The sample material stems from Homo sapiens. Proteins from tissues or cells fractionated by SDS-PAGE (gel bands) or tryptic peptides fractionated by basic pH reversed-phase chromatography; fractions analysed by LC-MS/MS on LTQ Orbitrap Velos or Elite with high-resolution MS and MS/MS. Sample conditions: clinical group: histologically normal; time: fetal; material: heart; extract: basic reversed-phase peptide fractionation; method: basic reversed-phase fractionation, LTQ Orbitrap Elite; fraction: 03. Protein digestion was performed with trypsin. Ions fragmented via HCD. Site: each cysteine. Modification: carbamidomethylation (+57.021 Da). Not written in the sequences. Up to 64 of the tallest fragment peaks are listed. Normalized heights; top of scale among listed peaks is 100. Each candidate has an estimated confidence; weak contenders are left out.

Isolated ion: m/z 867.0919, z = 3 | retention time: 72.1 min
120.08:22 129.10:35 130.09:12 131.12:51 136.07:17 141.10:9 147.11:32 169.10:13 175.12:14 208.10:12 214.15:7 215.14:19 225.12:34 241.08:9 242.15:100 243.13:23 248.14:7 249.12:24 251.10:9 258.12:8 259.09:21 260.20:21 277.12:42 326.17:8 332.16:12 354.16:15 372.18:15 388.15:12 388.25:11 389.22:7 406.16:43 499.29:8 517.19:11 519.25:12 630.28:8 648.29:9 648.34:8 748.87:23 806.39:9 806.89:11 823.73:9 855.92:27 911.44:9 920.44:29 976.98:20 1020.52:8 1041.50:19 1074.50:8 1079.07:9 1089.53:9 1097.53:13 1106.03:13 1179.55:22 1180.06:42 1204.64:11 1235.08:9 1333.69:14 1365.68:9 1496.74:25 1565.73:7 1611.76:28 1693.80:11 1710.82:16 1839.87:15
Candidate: LQFEELEVDYEAIRSEMEQLK (prob. 99%)
Modifications: none; Formula: C114H179N27O40S; Precursor error: +0.6 ppm; Matched intensity: 80%; Cleavages seen: 15 of 20; Residues whose order the peaks leave open: L1-Q2, A12-I13, R14-E16, M17-E18
Peak assignments:
* 120.08 = immonium F
* 129.10 = y1-H2O
* 130.09 = y1-NH3
* 136.07 = immonium Y
* 147.11 = y1
* 214.15 = a2
* 215.14 = int. EL-CO
* 225.12 = b2-NH3
* 241.08 = int. EE-H2O
* 242.15 = b2
* 243.13 = int. EL
* 249.12 = int. FE-CO
* 259.09 = int. EE
* 260.20 = y2
* 277.12 = int. FE
* 354.16 = int. EEL-H2O
* 372.18 = int. EEL
* 388.15 = int. FEE-H2O
* 388.25 = y3
* 389.22 = b3
* 406.16 = int. FEE
* 499.29 = y4-H2O
* 519.25 = int. FEEL
* 630.28 = b5-NH3
* 648.34 = y5
* 748.87 = y12++
* 806.39 = y13++
* 806.89 = y13++ 13C
* 855.92 = y14++
* 911.44 = y15-H2O++
* 920.44 = y15++
* 976.98 = y16++
* 1020.52 = y8
* 1041.50 = y17++
* 1106.03 = y18++
* 1179.55 = y19++
* 1180.06 = y19++ 13C
* 1204.64 = y10
* 1235.08 = y20-NH3++
* 1333.69 = y11
* 1496.74 = y12
* 1611.76 = y13
* 1693.80 = y14-NH3
* 1710.82 = y14
* 1839.87 = y15